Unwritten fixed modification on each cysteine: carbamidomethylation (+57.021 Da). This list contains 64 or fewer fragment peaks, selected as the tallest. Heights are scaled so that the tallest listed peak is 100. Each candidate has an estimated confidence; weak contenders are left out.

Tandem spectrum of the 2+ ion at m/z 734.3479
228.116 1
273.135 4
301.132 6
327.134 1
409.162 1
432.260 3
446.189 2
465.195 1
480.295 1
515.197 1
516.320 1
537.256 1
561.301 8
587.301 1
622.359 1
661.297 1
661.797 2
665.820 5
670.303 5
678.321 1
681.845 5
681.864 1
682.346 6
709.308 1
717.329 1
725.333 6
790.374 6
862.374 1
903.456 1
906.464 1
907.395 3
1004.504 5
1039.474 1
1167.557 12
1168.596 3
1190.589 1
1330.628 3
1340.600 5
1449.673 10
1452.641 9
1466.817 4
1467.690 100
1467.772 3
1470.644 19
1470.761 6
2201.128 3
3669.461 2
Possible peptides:
- HYYTLNDEREK 0.99
Modifications: none | Error: +1.5 ppm | Share of listed intensity explained: 63% | Backbone bonds with an ion: 8 of 10 | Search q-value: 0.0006 | Precursor neutral mass: 1466.681 Da
Peak labels: a2 (273.135); b2 (301.132); y3 (432.260); b3-H2O (446.189); y4 (561.301); b10^2 (661.297); b10^2 isotope (661.797); y10^2 (665.820); b5 (678.321); precursor-H2O^2 (725.333); y6 (790.374); y7 (903.456); b7 (907.395); y8 (1004.504); y9 (1167.557); y10 (1330.628); precursor (1467.690)

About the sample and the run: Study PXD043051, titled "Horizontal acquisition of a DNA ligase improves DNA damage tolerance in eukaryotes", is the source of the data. Origin (species): Adineta vaga. Sample conditions: material: whole animal soluble protein extract. Cleavage enzyme: trypsin. The mass spectrometer used for acquisition was timsTOF Pro.